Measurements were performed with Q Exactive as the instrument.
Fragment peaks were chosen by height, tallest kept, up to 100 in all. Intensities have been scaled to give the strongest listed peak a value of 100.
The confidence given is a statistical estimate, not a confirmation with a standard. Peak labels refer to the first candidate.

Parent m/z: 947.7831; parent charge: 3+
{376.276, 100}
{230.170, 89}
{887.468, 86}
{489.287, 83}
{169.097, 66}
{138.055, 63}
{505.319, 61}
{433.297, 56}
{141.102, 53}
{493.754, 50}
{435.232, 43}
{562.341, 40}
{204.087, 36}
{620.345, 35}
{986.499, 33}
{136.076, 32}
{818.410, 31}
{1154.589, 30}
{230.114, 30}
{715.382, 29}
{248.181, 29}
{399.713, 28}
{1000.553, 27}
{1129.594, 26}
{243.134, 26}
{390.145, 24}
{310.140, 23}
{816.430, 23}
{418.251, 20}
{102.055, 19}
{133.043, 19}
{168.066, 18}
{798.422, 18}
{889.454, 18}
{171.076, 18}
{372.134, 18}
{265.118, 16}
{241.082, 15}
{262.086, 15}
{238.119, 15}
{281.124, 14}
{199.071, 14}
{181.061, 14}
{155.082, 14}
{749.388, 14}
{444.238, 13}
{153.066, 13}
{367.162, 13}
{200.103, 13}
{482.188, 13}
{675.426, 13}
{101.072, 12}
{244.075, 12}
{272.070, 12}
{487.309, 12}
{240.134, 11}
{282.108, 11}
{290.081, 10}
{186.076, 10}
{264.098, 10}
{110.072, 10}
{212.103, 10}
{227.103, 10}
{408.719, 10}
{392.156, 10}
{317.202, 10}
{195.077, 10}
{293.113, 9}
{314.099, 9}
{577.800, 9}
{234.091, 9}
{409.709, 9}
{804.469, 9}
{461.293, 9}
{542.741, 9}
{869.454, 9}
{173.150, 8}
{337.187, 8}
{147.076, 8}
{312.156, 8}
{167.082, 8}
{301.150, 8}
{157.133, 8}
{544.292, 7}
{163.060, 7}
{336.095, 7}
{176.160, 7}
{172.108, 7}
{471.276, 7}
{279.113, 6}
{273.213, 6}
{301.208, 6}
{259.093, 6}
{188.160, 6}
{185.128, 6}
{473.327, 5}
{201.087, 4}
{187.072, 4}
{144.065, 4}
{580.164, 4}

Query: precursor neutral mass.
2840.327 Da, calculated as (m/z − 1.00728) × 3.

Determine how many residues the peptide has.
Its length is 22 residues.

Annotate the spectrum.
mz,ion
376.276,y1+
505.319,y2+
620.345,y3+
749.388,y4+
542.741,y7++
317.202,b1+
418.251,b2+
489.287,b3+
715.382,b5+
816.430,b6+
887.468,b7+
1000.553,b8+
1129.594,b9+
487.309,y2-H2O+
818.410,y5-H3PO4+
409.709,y5-H3PO4++
889.454,y6-H3PO4+
986.499,y7-H3PO4+
493.754,y7-H3PO4++
1154.589,y9-H3PO4+
577.800,y9-H3PO4++
471.276,b3-H2O+
798.422,b6-H2O+
869.454,b7-H2O+
461.293,a3+
240.134,internal APA
301.150,internal TQA
336.095,internal PAS[Phospho]
337.187,internal APAP
372.134,internal C[Carbamidomethyl]TQ-H2O
390.145,internal C[Carbamidomethyl]TQ
580.164,internal PAS[Phospho]ED
101.072,imm Q
102.055,imm E
133.043,imm C(cam)
230.170,whole tag

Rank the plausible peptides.
[TMT6plex]-STAPETAIEC[Carbamidomethyl]TQAPAPAS[Phospho]EDEK[TMT6plex] (0.99)